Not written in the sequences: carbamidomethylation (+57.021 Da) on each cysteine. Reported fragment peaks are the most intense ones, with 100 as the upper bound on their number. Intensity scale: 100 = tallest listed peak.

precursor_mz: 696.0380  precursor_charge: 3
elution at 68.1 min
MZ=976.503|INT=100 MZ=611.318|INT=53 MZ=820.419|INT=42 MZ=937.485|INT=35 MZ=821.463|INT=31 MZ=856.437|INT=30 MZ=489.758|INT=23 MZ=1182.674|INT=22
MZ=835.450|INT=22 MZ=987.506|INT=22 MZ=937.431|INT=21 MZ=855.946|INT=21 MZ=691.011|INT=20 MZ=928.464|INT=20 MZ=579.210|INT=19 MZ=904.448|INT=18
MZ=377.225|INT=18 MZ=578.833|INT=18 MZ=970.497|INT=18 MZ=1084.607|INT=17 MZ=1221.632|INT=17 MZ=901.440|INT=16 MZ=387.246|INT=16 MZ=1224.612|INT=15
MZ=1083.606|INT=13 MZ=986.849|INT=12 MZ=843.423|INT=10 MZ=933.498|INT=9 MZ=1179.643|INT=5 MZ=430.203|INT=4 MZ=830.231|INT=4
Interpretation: LVYADNDIVYVSIHSLHK (highly likely, 90%)
Modifications: none
Chemical formula: C96H148N24O28
Theoretical neutral mass: 2085.0895 Da
Explained intensity: 34%
Measured neutral mass: 2085.092 Da
Residues the ladder does not order: L1-V2, D5-I8, Y10-V11, S12-H17
Fragment ions:
820.419 → y14(2+)
937.485 → y16(2+)
821.463 → y7
1182.674 → y10
855.946 → y15(2+)
928.464 → y16-H2O(2+)
904.448 → b8
970.497 → b17(2+)
1084.607 → y9+i
1083.606 → y9

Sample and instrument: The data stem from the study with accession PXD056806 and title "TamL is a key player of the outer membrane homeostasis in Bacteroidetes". This one is from Flavobacterium johnsoniae. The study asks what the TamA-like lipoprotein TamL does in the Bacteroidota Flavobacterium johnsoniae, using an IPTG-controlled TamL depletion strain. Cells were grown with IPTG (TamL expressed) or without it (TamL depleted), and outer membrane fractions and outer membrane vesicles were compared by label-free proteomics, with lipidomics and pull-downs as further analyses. Experimental condition: medium: CYE medium. The digestion used trypsin. MS instrument: timsTOF Pro.